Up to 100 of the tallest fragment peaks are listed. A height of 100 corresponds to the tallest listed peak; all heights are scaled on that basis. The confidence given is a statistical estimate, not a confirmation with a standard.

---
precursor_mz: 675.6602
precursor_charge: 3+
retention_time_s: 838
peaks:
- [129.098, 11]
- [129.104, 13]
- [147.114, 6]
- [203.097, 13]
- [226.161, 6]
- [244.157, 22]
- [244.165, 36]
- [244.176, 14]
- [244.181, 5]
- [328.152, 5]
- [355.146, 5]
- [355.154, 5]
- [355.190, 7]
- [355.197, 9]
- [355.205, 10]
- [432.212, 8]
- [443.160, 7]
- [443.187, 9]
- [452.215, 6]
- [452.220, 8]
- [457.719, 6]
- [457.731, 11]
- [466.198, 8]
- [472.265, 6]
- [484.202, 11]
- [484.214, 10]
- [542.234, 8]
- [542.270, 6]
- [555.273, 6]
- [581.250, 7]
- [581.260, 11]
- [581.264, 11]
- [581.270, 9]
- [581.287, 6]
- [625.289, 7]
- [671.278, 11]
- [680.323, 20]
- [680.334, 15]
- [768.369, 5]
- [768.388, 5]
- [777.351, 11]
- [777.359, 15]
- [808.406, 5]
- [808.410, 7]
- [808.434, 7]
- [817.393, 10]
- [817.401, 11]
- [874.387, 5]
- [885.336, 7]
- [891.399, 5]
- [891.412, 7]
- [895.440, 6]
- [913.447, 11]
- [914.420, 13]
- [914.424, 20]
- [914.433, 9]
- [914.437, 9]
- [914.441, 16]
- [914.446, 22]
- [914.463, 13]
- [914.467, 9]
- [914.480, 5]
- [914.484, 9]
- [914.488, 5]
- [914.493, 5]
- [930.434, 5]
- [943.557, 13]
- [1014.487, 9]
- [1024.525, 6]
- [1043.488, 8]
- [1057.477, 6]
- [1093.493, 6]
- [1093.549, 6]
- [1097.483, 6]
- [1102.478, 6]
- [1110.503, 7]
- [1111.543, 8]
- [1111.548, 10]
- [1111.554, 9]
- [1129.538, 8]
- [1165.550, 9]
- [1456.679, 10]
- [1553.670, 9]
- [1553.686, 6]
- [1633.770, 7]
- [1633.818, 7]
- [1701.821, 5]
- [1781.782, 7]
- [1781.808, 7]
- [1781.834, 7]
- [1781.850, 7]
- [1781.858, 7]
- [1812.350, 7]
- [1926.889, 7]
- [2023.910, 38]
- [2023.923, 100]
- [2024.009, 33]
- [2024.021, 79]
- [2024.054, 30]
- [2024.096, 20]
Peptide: PPQEEVKSSEPTEDVEPK
Confidence in the match: very high
Modified residues: none | Elemental formula: C86H137N21O35 | Calculated mass: 2023.9586 Da | Precursor error: +0.1 ppm | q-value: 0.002 | Neutral mass: 2023.959 Da | Order taken from the database: P1-E4, T12-D14, V15-E16
Identified fragments: [(129.10, "y1-H2O"), (147.11, "y1"), (244.17, "y2"), (355.20, "y3-H2O"), (452.22, "b4"), (457.73, "y8(2+)"), (472.27, "y4"), (581.26, "b5"), (680.32, "b6"), (768.37, "b14-H2O(2+)"), (777.35, "b14(2+)"), (808.41, "b7"), (817.39, "y7"), (891.41, "b16(2+)"), (895.44, "b8"), (914.45, "y8"), (1043.49, "y9"), (1093.49, "b10-H2O"), (1111.54, "b10"), (1553.69, "b14"), (1781.81, "b16")]

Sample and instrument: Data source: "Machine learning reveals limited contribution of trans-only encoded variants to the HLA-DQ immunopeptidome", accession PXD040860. The material is from Homo sapiens. Sample conditions: run type: fraction series; strain: IHW09043; material: HLA-homozygous B lymphoblastoid cells; medium: RPMI with 15% fetal bovine serum and sodium pyruvate; extract: HLA-DQ-bound peptides (SPVL3 antibody affinity eluate); fraction: RP-HPLC fraction 16. Measurement was carried out with no protease digestion. Note that the instrument was TripleTOF 5600.